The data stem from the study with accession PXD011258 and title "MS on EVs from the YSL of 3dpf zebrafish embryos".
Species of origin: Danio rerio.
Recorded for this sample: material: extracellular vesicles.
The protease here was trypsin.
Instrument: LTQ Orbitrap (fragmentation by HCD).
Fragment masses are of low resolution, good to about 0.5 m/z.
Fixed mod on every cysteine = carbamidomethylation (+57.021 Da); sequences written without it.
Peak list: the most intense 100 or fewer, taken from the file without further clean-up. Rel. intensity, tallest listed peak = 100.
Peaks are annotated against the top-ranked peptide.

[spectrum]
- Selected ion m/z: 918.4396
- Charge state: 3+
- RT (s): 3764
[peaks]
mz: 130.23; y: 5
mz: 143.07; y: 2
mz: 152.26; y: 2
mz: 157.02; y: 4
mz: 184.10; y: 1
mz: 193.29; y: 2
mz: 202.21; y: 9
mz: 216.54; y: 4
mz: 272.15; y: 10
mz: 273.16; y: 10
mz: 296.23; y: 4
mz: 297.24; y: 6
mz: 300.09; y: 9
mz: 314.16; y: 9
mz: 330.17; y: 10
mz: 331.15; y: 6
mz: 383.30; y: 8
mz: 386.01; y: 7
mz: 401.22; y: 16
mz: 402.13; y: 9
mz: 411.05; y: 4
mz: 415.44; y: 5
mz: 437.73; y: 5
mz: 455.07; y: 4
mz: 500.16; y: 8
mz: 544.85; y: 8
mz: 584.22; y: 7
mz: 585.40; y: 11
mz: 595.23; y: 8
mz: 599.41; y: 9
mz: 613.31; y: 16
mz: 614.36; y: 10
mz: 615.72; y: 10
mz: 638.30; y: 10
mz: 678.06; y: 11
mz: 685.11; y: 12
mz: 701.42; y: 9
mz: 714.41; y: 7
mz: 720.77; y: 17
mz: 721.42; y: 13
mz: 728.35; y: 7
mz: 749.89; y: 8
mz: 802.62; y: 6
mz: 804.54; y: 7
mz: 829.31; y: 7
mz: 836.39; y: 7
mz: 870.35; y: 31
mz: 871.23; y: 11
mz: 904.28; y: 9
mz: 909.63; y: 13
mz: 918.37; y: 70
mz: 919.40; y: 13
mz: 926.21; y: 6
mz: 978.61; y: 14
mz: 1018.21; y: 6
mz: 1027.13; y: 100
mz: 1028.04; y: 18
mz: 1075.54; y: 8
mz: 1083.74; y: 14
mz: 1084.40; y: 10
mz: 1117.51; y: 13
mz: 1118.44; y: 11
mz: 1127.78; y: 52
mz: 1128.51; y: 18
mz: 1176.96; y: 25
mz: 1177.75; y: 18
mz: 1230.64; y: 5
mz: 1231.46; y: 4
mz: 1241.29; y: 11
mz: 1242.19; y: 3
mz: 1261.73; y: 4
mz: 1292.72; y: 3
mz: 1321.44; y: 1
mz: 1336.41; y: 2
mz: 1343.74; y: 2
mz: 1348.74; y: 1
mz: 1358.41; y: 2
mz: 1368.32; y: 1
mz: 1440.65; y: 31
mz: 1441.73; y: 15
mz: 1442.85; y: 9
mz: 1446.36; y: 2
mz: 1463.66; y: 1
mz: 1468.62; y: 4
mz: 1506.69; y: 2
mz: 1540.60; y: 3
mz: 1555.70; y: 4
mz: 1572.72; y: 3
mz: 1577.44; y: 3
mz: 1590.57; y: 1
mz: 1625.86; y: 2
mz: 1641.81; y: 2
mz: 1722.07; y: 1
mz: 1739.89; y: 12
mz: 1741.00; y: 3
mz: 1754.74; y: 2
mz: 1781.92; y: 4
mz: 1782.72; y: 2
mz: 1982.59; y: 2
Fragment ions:
ion	m/z
y2 +PR	272.15
y5 +VVE	599.41
y5^2	300.09
y6 +D	714.41
y7 +D	829.31
y7^2	415.44
y9 +CK	1117.51
y10 +I	1230.64
y10^2	615.72
y11 +I	1343.74
y12 +P	1440.65
y13 +D	1555.70
y15 +PS	1739.89
y15^2	870.35
y17^2 +SE	978.61
y18^2 +P	1027.13
y18^3	685.11
y19^2 +N	1084.40
y23^2	1241.29
b2 +NS	202.21
b3 +A	273.16
b4 +G	330.17
b8	701.42
y1-H2O	157.02
y14-NH3	1625.86
y3-H2O or b5-H2O	383.30
y3 or b5	401.22
b6 or y4	500.16
y20^2 or b22^2	1127.78
b23^2 or y21^2	1176.96
y9 13C	1118.44
y10 13C	1231.46
y12 13C	1441.73
y15 13C	1741.00
Ranking:
#1 NSAGAVSNPSEPSDPIICKDDVVEPR - 0.99
Theoretical neutral mass: 2752.2974 Da; Precursor mass error: -0.2 ppm; Share of listed intensity explained: 50%; Backbone bonds with an ion: 16 of 25; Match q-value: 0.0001; Order taken from the database: N1-S2, A5-S7, S10-E11, P12-S13, C18-K19, V22-E24, P25-R26